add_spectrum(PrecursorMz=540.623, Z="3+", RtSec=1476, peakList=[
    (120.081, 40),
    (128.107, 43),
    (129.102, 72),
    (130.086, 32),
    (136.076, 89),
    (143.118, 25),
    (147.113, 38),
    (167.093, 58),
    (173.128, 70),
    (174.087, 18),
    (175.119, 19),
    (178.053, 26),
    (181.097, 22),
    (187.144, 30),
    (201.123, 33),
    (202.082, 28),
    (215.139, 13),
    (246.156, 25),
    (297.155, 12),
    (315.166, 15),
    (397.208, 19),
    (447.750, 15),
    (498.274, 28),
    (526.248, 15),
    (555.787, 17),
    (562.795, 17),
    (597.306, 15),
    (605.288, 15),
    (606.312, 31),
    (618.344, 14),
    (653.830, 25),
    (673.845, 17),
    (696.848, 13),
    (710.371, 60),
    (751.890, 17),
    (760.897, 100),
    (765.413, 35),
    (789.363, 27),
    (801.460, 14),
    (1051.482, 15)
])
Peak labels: 147.113 -> y1+; 397.208 -> y3+; 526.248 -> y4+; 1051.482 -> y8+; 653.830 -> y10++; 710.371 -> y11++; 760.897 -> y12++; 201.123 -> b2+; 129.102 -> y1-H2O+; 130.086 -> y1-NH3+; 751.890 -> y12-H2O++; 173.128 -> a2+; 187.144 -> internal-TI-CO; 215.139 -> internal-TI; 136.076 -> immonium Y
Peptide candidates:
- VTIVRPYAH[Carbamidomethyl]ESYK - 70%
- anything else - 30%

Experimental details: The sample was taken from Macrostomum lignano. Recorded for this sample: strain: DV1; material: adhesive footprints. Enzyme used for proteolysis: trypsin. Fragment spectra were generated by HCD and measured on Q Exactive.